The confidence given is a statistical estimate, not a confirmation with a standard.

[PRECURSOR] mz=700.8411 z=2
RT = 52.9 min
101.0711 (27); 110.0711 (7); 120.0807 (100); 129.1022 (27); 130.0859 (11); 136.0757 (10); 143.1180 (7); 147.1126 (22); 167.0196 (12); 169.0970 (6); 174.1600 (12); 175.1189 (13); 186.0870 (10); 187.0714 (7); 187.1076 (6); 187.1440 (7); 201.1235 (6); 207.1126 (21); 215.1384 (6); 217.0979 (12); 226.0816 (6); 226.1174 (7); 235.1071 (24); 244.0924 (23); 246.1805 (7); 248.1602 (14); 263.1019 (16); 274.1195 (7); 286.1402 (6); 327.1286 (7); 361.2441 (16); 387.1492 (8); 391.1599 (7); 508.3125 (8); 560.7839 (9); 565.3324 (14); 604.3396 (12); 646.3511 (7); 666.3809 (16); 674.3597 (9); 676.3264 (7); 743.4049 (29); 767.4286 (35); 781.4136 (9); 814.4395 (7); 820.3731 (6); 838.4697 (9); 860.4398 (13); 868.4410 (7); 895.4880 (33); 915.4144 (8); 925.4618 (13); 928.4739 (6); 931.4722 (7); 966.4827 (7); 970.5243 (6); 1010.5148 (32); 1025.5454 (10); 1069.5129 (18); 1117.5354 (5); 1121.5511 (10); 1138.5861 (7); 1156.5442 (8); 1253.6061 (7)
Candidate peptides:
1. FDQDGATTGFLTK, near certain, 99%
Mass error: +4.1 ppm
Intensity explained: 56%
Cleavages seen: 12 of 12
From protein: Flagellar hook protein FlgE (VC_2197, Q9KQ10)
Order not shown by the fragments: none
Fragment annotation: {"120.0807": "imm F", "767.4286": "y7", "895.4880": "y9", "1010.5148": "y10", "129.1022": "y1-H2O", "101.0711": "imm Q", "235.1071": "a2", "244.0924": "internal-DQ", "147.1126": "y1", "666.3809": "y6", "361.2441": "y3", "263.1019": "b2", "565.3324": "y5", "248.1602": "y2", "130.0859": "y1-NH3", "1121.5511": "y11-NH3", "560.7839": "y11-H2O 2+", "838.4697": "y8", "508.3125": "y4", "1253.6061": "y12", "391.1599": "b3", "187.1440": "internal-LT-CO", "215.1384": "internal-LT"}

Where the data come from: Sample origin: Vibrio cholerae O1 biovar El Tor str. N16961. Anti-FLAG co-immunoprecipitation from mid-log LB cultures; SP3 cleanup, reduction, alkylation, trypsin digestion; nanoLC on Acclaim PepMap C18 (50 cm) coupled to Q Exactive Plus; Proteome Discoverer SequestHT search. The sample: material: cell lysate immunoprecipitate; genotype: wild type with SPA-tagged vcdP over-expression plasmid; treatment: anti-FLAG pull-down; medium: LB; time: mid-log phase. For digestion, trypsin was used. The peptide ions were fragmented by HCD; the mass spectrometer was Q Exactive Plus.